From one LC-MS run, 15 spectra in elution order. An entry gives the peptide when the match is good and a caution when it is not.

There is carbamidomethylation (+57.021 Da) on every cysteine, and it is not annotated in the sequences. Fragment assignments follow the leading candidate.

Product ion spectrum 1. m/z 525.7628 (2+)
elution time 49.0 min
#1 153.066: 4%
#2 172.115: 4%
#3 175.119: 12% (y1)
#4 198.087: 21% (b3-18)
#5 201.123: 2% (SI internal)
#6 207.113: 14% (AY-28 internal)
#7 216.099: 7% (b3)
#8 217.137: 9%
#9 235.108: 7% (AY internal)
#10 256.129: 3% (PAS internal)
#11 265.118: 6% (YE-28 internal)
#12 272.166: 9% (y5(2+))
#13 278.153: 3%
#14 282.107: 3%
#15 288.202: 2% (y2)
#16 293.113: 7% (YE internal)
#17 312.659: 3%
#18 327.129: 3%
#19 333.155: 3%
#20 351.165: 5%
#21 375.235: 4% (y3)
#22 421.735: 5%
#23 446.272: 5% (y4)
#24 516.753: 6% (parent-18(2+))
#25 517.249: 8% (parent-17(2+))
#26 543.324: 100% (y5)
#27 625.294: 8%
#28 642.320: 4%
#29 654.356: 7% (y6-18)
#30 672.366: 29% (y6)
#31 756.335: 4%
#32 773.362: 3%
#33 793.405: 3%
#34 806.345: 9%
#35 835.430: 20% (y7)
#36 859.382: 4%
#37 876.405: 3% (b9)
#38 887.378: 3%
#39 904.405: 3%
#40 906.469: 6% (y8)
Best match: GSAYEPASIR
Reliability: 0.99
Alternatives: -
Monoisotopic mass: 1049.5142 Da; Bond coverage: 8 of 9; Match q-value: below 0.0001
Further peaks fit a co-eluting peptide: QELRDMMK, 2+, precursor 525.76. Ions: y2 278.153, b5 642.320, b6 773.362, y6 793.405, b7 904.405

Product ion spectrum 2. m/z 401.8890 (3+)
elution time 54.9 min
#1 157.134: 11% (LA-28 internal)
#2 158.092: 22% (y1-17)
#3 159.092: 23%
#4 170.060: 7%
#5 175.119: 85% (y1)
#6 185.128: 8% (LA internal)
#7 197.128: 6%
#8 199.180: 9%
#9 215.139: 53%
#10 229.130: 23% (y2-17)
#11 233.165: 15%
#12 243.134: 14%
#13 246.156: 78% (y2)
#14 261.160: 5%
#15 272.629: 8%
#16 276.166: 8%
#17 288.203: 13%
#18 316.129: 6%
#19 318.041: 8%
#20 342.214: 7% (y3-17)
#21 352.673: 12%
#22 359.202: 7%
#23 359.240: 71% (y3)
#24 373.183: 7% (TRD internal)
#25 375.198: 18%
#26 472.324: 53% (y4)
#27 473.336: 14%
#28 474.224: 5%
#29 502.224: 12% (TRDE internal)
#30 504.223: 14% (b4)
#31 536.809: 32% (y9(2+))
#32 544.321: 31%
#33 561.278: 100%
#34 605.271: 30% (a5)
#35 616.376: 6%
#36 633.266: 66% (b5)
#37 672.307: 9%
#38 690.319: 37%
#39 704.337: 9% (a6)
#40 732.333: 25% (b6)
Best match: MTRDEVLLAR
Reliability: 0.99
Alternatives: -
Monoisotopic mass: 1202.6441 Da; Bond coverage: 7 of 9; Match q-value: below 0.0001

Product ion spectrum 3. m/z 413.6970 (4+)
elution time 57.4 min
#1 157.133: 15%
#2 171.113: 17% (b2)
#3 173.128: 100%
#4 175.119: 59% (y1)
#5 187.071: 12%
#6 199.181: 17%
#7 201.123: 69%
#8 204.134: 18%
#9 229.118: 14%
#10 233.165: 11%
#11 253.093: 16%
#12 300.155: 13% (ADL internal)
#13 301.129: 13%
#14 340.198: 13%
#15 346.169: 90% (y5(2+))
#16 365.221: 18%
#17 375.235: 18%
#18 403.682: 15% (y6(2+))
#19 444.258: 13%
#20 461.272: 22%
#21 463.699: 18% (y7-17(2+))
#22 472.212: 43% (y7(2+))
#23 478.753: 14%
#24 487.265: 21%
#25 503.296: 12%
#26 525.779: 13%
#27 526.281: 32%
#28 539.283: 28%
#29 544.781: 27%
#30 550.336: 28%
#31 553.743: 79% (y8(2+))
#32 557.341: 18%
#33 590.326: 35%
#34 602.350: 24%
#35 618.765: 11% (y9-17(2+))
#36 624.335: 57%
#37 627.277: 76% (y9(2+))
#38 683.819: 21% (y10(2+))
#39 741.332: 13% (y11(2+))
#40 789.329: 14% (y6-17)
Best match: VADLFYHDCRAER
Reliability: 0.99
Alternatives: -
Monoisotopic mass: 1650.7573 Da; Bond coverage: 8 of 12; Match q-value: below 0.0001
Further peaks fit a co-eluting peptide: KGPGPLVSQLSR, 3+, precursor 413.58. Ions: b4 340.198, y3 375.235, y4 503.296, b6 550.336, y5 590.326

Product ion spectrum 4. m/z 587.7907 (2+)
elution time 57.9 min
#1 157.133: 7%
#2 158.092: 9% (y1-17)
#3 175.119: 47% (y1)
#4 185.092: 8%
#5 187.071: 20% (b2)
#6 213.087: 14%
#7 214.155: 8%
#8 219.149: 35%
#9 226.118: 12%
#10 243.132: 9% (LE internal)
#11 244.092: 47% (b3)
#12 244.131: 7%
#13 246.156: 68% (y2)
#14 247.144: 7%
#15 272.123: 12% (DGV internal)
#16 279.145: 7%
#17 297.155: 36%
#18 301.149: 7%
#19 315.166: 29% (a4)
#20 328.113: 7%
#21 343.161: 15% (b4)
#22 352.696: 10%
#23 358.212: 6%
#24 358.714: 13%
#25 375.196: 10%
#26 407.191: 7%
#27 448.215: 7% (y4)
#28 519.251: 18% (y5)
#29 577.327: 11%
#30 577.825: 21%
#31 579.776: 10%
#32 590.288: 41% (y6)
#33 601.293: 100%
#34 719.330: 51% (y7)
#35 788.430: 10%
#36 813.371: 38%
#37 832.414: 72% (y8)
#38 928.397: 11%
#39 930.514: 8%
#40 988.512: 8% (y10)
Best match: ADGVLEAASDAR
Reliability: 0.99
Alternatives: -
Monoisotopic mass: 1173.5626 Da; Bond coverage: 9 of 11; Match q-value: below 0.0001

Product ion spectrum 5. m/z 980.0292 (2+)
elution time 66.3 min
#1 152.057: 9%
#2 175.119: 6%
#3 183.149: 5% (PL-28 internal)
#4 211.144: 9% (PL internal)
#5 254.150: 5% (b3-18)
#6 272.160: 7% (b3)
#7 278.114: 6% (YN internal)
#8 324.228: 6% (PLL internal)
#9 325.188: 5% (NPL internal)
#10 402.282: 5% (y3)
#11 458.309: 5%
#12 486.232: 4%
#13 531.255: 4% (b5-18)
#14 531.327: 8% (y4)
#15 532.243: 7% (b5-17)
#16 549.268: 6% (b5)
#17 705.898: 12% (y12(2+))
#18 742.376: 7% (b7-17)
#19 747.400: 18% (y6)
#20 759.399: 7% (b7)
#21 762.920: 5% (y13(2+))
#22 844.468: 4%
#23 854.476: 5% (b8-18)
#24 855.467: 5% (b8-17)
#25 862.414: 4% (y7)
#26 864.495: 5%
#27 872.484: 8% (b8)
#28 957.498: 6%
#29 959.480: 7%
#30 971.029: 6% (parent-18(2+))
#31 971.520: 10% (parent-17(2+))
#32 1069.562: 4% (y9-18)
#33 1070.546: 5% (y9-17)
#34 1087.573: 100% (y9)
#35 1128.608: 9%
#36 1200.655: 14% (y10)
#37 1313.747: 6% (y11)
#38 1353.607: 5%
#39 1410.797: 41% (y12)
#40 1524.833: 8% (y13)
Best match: LGTYNPLLPKDSEERVK
Reliability: 0.99
Alternatives: -
Monoisotopic mass: 1958.0473 Da; Bond coverage: 10 of 16; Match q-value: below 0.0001

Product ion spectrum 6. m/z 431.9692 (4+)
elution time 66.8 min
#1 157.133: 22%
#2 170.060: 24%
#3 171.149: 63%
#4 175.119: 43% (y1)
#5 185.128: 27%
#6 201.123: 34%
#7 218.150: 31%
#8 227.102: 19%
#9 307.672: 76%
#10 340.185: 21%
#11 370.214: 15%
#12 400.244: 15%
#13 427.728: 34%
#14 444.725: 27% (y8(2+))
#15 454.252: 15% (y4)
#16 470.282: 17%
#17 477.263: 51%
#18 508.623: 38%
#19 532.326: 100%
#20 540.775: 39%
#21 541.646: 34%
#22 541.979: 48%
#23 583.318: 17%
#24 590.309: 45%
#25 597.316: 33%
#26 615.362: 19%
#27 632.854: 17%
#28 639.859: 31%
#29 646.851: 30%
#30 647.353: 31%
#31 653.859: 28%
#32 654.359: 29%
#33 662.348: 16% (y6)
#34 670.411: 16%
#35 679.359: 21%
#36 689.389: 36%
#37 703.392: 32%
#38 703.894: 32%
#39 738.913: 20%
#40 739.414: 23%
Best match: AAYLAEAFPEAHAHAR
Reliability: 0.90
Alternatives: -
Monoisotopic mass: 1723.8431 Da; Bond coverage: 4 of 15; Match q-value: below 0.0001

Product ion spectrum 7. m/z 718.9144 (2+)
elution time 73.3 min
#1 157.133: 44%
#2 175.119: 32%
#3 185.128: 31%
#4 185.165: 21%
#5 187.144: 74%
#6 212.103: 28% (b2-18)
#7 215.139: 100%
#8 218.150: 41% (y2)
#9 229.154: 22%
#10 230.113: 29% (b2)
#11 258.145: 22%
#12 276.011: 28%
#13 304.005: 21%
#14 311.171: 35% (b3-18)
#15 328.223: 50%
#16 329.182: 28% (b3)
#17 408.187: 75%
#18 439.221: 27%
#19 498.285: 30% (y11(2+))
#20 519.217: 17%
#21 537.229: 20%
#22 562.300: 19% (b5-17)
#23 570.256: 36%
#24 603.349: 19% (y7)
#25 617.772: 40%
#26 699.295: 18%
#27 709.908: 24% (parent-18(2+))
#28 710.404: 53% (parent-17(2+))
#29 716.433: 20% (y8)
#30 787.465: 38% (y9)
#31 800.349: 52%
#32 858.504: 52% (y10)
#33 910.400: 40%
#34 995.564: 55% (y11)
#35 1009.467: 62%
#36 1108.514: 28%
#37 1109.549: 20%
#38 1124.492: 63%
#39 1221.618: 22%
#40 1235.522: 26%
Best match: QTVIHAALASGGLAK
Reliability: 0.99
Alternatives: -
Monoisotopic mass: 1435.8147 Da; Bond coverage: 8 of 14; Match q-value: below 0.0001
Further peaks fit a co-eluting peptide: TLLVVNNEYTNR, 2+, precursor 718.38. Ions: y1 175.119, b2 215.139, b3 328.223, y7 910.400, y8 1009.467, y10 1221.618

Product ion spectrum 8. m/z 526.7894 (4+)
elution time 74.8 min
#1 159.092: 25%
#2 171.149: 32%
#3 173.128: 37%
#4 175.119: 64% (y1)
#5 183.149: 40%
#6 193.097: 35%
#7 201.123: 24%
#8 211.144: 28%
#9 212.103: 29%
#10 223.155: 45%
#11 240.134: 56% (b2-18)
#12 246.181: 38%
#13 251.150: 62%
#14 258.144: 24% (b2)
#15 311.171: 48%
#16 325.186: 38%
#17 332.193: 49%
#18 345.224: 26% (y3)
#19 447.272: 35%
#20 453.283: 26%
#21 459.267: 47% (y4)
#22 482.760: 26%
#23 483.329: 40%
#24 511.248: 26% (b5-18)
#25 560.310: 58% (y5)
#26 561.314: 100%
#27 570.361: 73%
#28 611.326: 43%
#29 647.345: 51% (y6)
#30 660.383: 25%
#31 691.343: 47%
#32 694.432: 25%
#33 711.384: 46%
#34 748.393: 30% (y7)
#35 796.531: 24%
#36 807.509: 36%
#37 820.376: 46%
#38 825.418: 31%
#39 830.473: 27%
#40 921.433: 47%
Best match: EKDGVPLKVVYQTSTNAVR
Reliability: 0.90
Alternatives: -
Monoisotopic mass: 2103.1324 Da; Bond coverage: 7 of 18; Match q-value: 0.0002
Further peaks fit a co-eluting peptide: HIPVNVTEDMIGQK, 3+, precursor 527.61. Ions: b2 251.150, y3 332.193, b4 447.272, b5 561.314, b6 660.383, y6 691.343, y8 921.433

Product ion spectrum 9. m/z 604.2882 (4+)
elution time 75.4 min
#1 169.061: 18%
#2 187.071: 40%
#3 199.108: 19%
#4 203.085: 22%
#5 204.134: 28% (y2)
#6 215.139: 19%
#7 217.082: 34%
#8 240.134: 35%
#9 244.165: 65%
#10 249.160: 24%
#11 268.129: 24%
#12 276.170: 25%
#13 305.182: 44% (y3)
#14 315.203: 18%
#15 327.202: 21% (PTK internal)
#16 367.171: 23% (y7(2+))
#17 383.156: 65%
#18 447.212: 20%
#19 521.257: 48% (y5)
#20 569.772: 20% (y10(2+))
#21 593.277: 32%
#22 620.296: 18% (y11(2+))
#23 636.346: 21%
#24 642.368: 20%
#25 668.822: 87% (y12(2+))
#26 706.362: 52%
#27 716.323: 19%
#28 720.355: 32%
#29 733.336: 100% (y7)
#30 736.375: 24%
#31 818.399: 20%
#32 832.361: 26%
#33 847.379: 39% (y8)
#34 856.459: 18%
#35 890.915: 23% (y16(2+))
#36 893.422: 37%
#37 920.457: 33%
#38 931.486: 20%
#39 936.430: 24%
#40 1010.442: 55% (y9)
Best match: AATDFKTDLDPTKYNPDSETGK
Reliability: 0.90
Alternatives: -
Monoisotopic mass: 2413.1285 Da; Bond coverage: 10 of 21; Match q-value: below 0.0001
Further peaks fit a co-eluting peptide: EGVDVIM[+15.9949]MAPK, 2+, precursor 603.30. Ions: b2 187.071, y2 244.165, y3 315.203, y5 593.277, y6 706.362, y8 920.457

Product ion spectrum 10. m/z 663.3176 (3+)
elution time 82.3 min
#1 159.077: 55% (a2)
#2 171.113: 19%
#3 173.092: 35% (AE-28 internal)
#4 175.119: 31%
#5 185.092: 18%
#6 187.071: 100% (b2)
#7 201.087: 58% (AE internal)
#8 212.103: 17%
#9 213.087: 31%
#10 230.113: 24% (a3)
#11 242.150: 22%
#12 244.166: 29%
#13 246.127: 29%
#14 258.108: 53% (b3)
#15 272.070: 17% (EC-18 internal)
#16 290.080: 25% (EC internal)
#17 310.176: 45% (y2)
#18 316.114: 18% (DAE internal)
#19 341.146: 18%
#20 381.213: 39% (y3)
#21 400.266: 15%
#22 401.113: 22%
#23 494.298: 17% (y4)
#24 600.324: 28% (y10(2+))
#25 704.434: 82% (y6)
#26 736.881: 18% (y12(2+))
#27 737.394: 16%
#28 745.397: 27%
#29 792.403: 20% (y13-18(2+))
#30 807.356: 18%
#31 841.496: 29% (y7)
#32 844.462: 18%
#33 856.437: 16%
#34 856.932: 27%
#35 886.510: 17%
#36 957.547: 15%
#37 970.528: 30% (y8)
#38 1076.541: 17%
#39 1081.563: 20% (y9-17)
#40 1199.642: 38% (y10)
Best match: ADAEECLTQEHPLLAYK
Reliability: 0.99
Alternatives: -
Monoisotopic mass: 1986.9357 Da; Bond coverage: 10 of 16; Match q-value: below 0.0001

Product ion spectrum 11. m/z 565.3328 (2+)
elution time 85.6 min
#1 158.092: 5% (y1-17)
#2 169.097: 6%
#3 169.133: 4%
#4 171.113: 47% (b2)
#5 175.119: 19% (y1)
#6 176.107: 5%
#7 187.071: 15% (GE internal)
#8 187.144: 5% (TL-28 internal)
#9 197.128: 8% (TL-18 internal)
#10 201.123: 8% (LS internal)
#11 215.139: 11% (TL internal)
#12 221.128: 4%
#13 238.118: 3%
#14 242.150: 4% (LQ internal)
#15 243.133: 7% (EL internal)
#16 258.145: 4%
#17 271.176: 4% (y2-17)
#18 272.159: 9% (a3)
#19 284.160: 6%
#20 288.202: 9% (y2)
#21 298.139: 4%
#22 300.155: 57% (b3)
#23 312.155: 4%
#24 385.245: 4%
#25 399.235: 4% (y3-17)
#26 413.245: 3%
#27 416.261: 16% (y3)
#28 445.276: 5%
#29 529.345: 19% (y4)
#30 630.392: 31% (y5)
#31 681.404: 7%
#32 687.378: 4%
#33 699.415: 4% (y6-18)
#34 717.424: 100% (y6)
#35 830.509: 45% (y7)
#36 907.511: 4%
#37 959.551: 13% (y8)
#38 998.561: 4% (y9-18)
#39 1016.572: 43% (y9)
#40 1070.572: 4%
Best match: LGELSTLQLR
Reliability: 0.99
Alternatives: -
Monoisotopic mass: 1128.6503 Da; Bond coverage: 9 of 9; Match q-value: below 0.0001

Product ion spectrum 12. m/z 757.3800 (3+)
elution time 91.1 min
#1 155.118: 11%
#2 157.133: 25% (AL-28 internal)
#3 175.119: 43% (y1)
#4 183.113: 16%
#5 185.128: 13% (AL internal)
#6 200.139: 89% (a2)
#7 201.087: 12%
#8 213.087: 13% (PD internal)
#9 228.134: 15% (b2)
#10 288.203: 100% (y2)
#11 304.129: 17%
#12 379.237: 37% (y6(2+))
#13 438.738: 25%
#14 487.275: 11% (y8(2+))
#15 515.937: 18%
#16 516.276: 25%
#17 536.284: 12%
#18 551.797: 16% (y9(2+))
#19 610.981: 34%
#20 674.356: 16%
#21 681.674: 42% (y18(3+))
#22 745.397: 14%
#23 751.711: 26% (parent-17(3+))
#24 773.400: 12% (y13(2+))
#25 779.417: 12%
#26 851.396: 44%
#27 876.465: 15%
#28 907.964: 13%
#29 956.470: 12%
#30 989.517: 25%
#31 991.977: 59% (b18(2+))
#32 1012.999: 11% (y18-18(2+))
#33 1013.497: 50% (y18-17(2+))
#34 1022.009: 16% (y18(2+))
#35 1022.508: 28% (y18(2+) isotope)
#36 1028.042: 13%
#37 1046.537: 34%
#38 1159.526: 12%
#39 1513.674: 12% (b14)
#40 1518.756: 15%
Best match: NIPDVADRASEETDRALELR
Reliability: 0.90
Alternatives: -
Monoisotopic mass: 2269.1299 Da; Bond coverage: 7 of 19; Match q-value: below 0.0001

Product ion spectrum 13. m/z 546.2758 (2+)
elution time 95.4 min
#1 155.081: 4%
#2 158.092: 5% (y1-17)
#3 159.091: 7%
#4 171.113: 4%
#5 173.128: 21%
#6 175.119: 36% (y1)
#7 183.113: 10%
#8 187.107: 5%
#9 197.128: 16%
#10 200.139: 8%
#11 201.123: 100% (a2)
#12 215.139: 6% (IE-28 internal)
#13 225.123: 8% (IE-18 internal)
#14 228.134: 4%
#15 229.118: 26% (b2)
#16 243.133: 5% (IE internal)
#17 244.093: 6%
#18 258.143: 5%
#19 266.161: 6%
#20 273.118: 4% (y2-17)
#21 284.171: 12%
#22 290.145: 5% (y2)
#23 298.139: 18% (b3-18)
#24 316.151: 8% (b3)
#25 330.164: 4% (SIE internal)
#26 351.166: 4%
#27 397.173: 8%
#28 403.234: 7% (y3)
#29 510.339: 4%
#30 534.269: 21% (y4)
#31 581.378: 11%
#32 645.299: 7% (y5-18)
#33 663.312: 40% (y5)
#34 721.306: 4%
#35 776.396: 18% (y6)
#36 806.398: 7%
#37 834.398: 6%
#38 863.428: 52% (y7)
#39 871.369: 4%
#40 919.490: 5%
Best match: DLSIEMLDR
Reliability: 0.99
Alternatives: -
Monoisotopic mass: 1090.5329 Da; Bond coverage: 7 of 8; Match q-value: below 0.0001

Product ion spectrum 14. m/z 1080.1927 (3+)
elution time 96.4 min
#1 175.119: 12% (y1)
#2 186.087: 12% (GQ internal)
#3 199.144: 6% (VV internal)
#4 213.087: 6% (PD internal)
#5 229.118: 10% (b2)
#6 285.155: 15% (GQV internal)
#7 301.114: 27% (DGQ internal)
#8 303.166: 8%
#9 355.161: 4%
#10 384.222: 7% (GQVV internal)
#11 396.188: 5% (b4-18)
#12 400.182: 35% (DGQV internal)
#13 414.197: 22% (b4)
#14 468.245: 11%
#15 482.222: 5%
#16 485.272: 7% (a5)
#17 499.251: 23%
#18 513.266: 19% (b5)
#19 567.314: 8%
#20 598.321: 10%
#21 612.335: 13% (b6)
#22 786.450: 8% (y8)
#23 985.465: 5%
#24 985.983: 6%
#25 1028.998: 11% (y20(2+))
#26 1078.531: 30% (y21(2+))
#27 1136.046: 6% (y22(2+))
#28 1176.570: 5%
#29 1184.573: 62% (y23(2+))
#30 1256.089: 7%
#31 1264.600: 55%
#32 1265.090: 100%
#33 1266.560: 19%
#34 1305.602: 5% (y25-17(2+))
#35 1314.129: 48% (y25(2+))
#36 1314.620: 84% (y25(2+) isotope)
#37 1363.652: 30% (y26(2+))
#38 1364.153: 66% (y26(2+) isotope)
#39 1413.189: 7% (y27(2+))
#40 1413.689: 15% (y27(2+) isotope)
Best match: IDGQVVVCPDVSGSMTCAVTGYRPGATSVVR
Reliability: 0.90
Alternatives: -
Monoisotopic mass: 3237.5581 Da; Bond coverage: 10 of 30; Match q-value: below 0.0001

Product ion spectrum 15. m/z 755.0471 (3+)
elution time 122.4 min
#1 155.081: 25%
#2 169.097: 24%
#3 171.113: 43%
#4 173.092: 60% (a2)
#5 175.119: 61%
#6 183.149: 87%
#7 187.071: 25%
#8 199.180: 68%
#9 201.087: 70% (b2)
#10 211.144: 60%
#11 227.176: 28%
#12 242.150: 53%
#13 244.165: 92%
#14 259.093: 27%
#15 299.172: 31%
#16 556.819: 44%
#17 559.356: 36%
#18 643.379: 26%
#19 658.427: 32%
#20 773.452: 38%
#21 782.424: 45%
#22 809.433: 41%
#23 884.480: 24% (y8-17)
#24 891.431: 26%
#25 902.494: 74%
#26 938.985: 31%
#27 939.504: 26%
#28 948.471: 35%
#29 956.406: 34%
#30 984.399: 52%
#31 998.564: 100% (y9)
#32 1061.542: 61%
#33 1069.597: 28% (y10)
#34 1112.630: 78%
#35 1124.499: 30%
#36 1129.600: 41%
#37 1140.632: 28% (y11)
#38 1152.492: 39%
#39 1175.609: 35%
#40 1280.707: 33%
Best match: AEEEFGALFEAAPDLAGRLEK
Reliability: 0.60
Alternatives: -

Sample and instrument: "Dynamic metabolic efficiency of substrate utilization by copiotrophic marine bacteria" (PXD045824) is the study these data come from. Species listed for the study: Alteromonas macleodii and Ruegeria pomeroyi DSS-3. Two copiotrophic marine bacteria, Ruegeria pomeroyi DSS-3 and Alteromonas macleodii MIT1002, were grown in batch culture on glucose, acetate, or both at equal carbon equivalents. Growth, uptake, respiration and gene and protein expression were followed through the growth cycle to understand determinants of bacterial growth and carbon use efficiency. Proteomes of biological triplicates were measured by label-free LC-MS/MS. Sample details: strain: DSS-3; material: cells; medium: glucose + acetate. enzyme=trypsin. The mass spectrometer used for acquisition was Orbitrap Fusion.